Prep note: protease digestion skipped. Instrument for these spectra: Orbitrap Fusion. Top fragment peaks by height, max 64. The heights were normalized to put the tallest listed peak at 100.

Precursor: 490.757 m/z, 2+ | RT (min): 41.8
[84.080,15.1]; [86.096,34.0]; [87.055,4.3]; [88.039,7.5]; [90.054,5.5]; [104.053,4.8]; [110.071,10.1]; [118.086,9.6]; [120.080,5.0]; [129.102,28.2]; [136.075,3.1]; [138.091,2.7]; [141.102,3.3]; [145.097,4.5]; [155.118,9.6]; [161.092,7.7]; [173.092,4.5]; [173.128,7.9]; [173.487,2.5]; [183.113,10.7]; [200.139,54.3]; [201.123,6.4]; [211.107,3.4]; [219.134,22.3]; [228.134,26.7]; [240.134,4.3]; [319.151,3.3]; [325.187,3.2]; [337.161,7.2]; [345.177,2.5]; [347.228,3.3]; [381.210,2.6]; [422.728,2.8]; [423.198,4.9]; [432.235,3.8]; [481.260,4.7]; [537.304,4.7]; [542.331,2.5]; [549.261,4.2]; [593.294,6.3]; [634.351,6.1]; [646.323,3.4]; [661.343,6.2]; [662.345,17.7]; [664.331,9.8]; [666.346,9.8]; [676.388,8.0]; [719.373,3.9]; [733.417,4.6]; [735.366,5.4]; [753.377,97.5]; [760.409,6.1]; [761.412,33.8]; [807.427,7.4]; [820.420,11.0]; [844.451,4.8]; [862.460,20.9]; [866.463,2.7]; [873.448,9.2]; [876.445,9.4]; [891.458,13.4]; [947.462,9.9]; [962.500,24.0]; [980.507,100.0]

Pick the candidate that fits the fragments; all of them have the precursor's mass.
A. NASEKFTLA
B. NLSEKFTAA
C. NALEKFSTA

Selected: B, NLSEKFTAA. How many b and y ions match? 3 for A, 10 for B and 3 for C.

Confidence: very high
Peak annotations:
ion	m/z
immonium K-NH3	84.080
immonium L/I	86.096
a1	87.055
y1	90.054
immonium F	120.080
y2	161.092
a2	200.139
b2-NH3	211.107
b2	228.134
int SEK	345.177
y5	537.304
y6	666.346
b6	719.373
y7-H2O	735.366
y7	753.377
b7	820.420
y8	866.463
b8-H2O	873.448
b8	891.458
parent	980.507